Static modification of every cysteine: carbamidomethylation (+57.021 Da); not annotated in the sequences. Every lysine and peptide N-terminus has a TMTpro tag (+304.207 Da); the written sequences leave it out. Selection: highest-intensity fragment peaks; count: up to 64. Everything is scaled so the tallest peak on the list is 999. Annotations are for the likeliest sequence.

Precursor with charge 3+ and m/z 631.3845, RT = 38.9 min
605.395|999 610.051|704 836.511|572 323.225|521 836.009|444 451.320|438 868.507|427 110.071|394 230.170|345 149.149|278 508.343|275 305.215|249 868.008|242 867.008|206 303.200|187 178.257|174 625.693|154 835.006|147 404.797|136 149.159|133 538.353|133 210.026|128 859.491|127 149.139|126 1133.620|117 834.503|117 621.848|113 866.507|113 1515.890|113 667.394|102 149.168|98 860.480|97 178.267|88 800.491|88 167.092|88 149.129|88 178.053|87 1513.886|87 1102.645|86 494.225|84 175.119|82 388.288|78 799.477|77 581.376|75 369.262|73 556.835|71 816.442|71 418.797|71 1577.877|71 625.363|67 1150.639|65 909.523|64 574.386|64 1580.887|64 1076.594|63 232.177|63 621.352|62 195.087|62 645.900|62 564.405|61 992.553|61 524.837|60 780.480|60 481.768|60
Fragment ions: 451.320: y1, 538.353: y2, 667.394: y3, 780.480: y4, 909.523: y5, 369.262: b1 2+, 418.797: b2 2+, 556.835: b4 2+, 992.553: y6-CH4SO, 610.051: precursor-CH4SO 3+, 305.215: tag ion
Possible identities:
1. KVM[+15.9949]ELESK, probability 90%
Mods: oxidation on M3
Elemental formula: C65[13C]21H149N13[15N]6O24S
Bonds covered: 7 of 7
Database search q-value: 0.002
Protein: Platelet-activating factor acetylhydrolase IB subunit beta (Pafah1b1, P63005)
Protein positions: 64-71

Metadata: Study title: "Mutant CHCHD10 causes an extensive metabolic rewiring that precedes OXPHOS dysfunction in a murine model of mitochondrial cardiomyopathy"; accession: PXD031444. Source organism: Mus musculus. Sample details: material: heart. The proteins were cleaved with trypsin. Setup: Orbitrap Fusion Lumos, HCD.